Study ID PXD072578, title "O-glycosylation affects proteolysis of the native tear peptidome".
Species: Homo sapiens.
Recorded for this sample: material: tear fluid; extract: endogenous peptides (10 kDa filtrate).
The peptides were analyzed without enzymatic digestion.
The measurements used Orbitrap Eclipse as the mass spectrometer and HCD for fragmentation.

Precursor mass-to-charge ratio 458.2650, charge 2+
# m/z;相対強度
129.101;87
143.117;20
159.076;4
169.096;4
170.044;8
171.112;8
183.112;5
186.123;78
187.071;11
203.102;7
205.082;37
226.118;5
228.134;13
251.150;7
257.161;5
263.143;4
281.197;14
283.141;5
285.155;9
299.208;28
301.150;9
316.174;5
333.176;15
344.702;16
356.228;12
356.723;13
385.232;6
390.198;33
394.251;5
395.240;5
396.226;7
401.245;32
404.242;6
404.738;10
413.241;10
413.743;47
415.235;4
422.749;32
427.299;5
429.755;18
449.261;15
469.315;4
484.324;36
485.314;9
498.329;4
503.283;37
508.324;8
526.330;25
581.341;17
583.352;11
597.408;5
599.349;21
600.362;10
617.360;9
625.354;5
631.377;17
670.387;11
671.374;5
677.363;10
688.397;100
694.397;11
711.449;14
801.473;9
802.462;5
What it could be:
#1 GGLGKLGKDA (99%)
Mods: none | Molecular formula: C39H70N12O13 | Calculated mass: 914.5185 Da | Mass error: -3.4 ppm | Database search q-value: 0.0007 | Protein: Dermcidin (DCD, P81605) | Position in protein: 78-87 | Precursor neutral mass: 914.515 Da | Order not shown by the fragments: none
Assigned peaks:
688.397 → y7
186.123 → int(GK)
413.743 → b9²⁺
205.082 → y2
503.283 → y5
390.198 → y4
401.245 → y8²⁺
299.208 → int(LGK)
526.330 → b6
143.117 → int(GL-CO)
429.755 → y9²⁺
631.377 → y6
344.702 → y7²⁺
449.261 → prec-H2O²⁺
333.176 → y3
711.449 → b8
228.134 → b3
356.228 → b8²⁺
187.071 → y2-H2O
670.387 → y7-H2O
583.352 → b7
404.738 → b9-H2O²⁺
285.155 → b4
301.150 → int(GKD)
801.473 → y8
171.112 → int(GL)
508.324 → b6-H2O
396.226 → b5-NH3
427.299 → int(KLGK)
671.374 → y7-NH3
257.161 → a4
395.240 → b5-H2O